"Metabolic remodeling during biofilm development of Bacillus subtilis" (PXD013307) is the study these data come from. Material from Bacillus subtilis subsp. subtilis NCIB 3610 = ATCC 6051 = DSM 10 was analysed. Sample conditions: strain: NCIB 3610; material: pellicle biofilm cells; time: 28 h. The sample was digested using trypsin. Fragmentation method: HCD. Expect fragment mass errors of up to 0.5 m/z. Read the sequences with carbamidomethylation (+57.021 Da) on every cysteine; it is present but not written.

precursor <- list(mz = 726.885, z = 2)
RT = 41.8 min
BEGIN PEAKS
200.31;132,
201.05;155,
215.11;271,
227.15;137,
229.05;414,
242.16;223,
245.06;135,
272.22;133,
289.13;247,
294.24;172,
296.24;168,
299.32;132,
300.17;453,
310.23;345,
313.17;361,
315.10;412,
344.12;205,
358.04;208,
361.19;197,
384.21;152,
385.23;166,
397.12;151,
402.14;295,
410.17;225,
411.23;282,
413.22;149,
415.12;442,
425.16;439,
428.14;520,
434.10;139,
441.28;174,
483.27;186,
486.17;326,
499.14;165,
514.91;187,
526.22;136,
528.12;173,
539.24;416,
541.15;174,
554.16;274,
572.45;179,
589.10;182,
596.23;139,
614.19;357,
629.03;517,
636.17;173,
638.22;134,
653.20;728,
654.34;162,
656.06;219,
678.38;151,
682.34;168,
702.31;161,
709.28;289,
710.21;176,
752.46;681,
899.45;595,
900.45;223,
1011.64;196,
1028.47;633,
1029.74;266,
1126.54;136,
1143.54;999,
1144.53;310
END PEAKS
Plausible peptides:
1) PVLDEFVNHLNR (prob. 99%)
Molecular formula: C65H101N19O19
Monoisotopic mass: 1451.7521 Da
Intensity explained: 45%
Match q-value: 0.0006
Protein match: Uncharacterized methyltransferase YcgJ (ycgJ, O31474)
Species: Bacillus subtilis
Order taken from the database: N11-R12
Identified fragments: 289.13 (y(2)), 310.23 (b(3)), 384.21 (y(3)-H2O), 397.12 (a(4)), 402.14 (y(3)), 425.16 (b(4)), 514.91 (y(8)^2+), 526.22 (a(5)), 539.24 (y(4)), 554.16 (b(5)), 572.45 (y(9)^2+), 629.03 (y(10)^2+), 653.20 (y(5)), 654.34 (y(5) 13C), 678.38 (y(11)^2+), 752.46 (y(6)), 899.45 (y(7)), 900.45 (y(7) 13C), 1028.47 (y(8)), 1143.54 (y(9)), 1144.53 (y(9) 13C)